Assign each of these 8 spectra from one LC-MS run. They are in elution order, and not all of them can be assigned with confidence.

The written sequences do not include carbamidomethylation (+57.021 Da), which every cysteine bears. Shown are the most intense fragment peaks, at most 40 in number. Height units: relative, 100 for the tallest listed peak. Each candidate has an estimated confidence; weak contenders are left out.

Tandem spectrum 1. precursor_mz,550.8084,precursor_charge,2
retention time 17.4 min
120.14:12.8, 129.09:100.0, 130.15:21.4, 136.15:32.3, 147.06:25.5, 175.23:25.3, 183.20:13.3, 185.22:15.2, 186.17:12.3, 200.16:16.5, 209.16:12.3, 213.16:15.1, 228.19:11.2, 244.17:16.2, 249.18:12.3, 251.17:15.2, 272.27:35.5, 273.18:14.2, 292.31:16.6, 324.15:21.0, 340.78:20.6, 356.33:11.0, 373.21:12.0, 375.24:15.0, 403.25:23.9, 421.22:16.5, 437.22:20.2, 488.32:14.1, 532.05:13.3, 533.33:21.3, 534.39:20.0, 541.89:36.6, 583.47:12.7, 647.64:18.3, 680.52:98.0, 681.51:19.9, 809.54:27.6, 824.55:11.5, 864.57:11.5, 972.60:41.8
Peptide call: unknown

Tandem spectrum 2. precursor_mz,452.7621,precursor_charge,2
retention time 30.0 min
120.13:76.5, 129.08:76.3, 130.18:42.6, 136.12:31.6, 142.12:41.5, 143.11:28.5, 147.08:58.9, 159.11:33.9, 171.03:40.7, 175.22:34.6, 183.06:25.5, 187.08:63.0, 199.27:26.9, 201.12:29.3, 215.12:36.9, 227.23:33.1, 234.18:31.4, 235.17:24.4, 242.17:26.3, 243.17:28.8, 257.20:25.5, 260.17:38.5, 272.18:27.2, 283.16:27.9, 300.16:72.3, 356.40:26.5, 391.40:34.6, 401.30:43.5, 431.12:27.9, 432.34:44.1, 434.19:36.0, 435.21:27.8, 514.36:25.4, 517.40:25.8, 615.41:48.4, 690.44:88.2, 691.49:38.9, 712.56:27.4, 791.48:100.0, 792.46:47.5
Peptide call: no confident match

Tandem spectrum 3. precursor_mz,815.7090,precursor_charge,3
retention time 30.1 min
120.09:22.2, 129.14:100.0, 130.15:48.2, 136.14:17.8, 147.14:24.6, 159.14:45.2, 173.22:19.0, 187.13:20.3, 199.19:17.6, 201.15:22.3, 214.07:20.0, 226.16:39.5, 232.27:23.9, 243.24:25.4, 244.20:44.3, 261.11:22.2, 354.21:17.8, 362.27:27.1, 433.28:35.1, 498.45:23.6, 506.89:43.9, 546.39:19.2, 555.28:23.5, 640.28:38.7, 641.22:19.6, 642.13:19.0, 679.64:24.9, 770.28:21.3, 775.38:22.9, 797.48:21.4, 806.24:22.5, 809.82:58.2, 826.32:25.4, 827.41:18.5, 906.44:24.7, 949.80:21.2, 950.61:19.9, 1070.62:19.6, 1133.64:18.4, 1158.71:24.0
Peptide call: unidentified

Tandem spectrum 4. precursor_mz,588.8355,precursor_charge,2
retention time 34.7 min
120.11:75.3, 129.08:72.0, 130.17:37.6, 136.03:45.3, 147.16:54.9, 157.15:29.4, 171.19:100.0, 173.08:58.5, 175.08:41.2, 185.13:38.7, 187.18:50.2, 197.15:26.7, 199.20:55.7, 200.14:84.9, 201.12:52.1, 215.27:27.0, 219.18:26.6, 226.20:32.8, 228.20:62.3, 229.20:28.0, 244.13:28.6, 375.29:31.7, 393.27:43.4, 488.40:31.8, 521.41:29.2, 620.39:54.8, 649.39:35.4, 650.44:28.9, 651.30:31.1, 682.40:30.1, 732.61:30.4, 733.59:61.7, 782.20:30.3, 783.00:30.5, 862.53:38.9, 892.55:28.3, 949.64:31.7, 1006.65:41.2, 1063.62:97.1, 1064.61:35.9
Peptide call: LSINNFIEVK
Certainty: 0.90
Elemental formula: C54H89N13O16; Monoisotopic mass: 1175.6550 Da; Bonds covered: 4 of 9; Protein: RecBCD enzyme subunit RecB (recB, P57529); Position in protein: 859-868
Marked peaks:
120.11:75.3 (F immonium), 129.08:72.0 (y1-H2O), 130.17:37.6 (?), 136.03:45.3 (?), 147.16:54.9 (y1), 157.15:29.4 (?), 171.19:100.0 (?), 173.08:58.5 (a2), 175.08:41.2 (?), 185.13:38.7 (?), 187.18:50.2 (?), 197.15:26.7 (?), 199.20:55.7 (?), 200.14:84.9 (?), 201.12:52.1 (?), 215.27:27.0 (?), 219.18:26.6 (?), 226.20:32.8 (?), 228.20:62.3 (y2-H2O), 229.20:28.0 (?), 244.13:28.6 (?), 375.29:31.7 (y3), 393.27:43.4 (?), 488.40:31.8 (y4), 521.41:29.2 (?), 620.39:54.8 (?), 649.39:35.4 (?), 650.44:28.9 (?), 651.30:31.1 (?), 682.40:30.1 (?), 732.61:30.4 (?), 733.59:61.7 (?), 782.20:30.3 (?), 783.00:30.5 (?), 862.53:38.9 (?), 892.55:28.3 (?), 949.64:31.7 (?), 1006.65:41.2 (?), 1063.62:97.1 (y9), 1064.61:35.9 (y9 13C)

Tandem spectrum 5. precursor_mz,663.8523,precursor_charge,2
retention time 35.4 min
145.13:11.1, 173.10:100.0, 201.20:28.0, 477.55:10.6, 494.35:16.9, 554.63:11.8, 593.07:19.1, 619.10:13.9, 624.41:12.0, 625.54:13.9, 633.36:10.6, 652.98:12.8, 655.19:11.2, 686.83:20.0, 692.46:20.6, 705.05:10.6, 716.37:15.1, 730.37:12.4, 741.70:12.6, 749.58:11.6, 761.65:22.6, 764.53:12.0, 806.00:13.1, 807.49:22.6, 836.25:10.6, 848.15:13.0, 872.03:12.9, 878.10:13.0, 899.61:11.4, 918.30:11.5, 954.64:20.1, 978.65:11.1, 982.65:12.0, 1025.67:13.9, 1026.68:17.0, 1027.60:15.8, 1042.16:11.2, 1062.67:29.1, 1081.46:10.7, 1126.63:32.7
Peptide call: none found

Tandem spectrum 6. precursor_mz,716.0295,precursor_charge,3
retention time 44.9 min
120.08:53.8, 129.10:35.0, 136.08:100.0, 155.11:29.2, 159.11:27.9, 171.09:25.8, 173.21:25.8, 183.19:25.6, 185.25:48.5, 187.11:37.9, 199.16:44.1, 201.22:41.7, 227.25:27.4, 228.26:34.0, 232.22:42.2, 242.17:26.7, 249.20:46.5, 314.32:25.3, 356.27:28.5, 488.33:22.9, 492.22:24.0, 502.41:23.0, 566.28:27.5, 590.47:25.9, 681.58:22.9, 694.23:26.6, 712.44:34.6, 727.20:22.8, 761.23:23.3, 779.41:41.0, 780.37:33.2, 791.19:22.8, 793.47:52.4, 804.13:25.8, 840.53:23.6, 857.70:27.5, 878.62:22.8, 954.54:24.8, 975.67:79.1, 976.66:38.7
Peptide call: ACALQVLYSWEISHNNIK
Certainty: 0.60
Marked peaks:
120.08:53.8 (?), 129.10:35.0 (y1-H2O), 136.08:100.0 (Y immonium), 155.11:29.2 (?), 159.11:27.9 (W immonium), 171.09:25.8 (?), 173.21:25.8 (?), 183.19:25.6 (?), 185.25:48.5 (?), 187.11:37.9 (?), 199.16:44.1 (?), 201.22:41.7 (?), 227.25:27.4 (?), 228.26:34.0 (?), 232.22:42.2 (b2), 242.17:26.7 (y2-H2O), 249.20:46.5 (?), 314.32:25.3 (?), 356.27:28.5 (y3-H2O), 488.33:22.9 (y4), 492.22:24.0 (?), 502.41:23.0 (?), 566.28:27.5 (?), 590.47:25.9 (?), 681.58:22.9 (?), 694.23:26.6 (y6-H2O), 712.44:34.6 (y6), 727.20:22.8 (?), 761.23:23.3 (b13++), 779.41:41.0 (?), 780.37:33.2 (?), 791.19:22.8 (?), 793.47:52.4 (?), 804.13:25.8 (?), 840.53:23.6 (?), 857.70:27.5 (?), 878.62:22.8 (?), 954.54:24.8 (y8), 975.67:79.1 (?), 976.66:38.7 (?)

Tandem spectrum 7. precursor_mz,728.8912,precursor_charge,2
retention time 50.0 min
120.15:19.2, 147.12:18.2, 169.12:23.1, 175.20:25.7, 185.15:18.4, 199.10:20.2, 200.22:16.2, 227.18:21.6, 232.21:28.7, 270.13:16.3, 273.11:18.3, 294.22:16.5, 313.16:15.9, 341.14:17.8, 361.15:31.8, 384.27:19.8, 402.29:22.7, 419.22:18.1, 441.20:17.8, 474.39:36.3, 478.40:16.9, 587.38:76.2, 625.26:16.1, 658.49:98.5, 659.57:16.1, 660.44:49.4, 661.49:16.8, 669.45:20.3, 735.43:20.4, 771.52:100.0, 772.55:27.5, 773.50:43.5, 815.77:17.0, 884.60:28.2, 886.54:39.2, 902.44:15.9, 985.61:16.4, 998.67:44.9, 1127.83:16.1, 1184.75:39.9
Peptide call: GNTGENLLQLLER
Certainty: 0.99
Elemental formula: C61H105N19O22; Monoisotopic mass: 1455.7682 Da; Bonds covered: 7 of 12; Protein: Small ribosomal subunit protein uS4 (rpsD, P41186); Position in protein: 84-96
Marked peaks:
120.15:19.2 (?), 147.12:18.2 (?), 169.12:23.1 (?), 175.20:25.7 (y1), 185.15:18.4 (?), 199.10:20.2 (?), 200.22:16.2 (?), 227.18:21.6 (?), 232.21:28.7 (?), 270.13:16.3 (?), 273.11:18.3 (b3), 294.22:16.5 (?), 313.16:15.9 (b4-NH3), 341.14:17.8 (?), 361.15:31.8 (?), 384.27:19.8 (?), 402.29:22.7 (?), 419.22:18.1 (?), 441.20:17.8 (b5-H2O), 474.39:36.3 (?), 478.40:16.9 (?), 587.38:76.2 (?), 625.26:16.1 (?), 658.49:98.5 (y5), 659.57:16.1 (y5 13C), 660.44:49.4 (?), 661.49:16.8 (?), 669.45:20.3 (?), 735.43:20.4 (?), 771.52:100.0 (y6), 772.55:27.5 (y6 13C), 773.50:43.5 (?), 815.77:17.0 (?), 884.60:28.2 (y7), 886.54:39.2 (?), 902.44:15.9 (?), 985.61:16.4 (?), 998.67:44.9 (y8), 1127.83:16.1 (y9), 1184.75:39.9 (y10)

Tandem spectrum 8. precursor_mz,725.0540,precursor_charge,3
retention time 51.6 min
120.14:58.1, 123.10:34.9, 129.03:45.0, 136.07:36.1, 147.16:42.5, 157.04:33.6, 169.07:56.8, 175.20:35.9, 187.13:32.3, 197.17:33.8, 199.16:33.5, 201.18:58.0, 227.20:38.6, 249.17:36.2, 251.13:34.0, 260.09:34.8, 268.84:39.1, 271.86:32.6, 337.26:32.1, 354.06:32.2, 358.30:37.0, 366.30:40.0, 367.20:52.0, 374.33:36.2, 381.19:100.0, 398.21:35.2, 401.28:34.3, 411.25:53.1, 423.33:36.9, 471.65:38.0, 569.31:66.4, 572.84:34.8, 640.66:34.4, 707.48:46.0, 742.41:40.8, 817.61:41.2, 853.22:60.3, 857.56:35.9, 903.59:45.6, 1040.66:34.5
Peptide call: not identified

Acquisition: Sampled organism(s): Buchnera aphidicola str. APS (Acyrthosiphon pisum). Tests a procedure to isolate flagellum basal body complexes from the membrane of the aphid endosymbiont Buchnera aphidicola. Samples were taken at five successive purification steps (lysate, pH 10, first spin, third spin, final pellet) and analysed by proteomics to follow the enrichment of flagellum-related proteins. Sample details: strain: APS (symbiont of Acyrthosiphon pisum); material: Buchnera cells isolated from pea aphids; host: Acyrthosiphon pisum line LSR1, 4th instar. Enzymatic digestion was performed using trypsin. Instrument for these spectra: Orbitrap Fusion. Fragment tolerance: 0.5 m/z.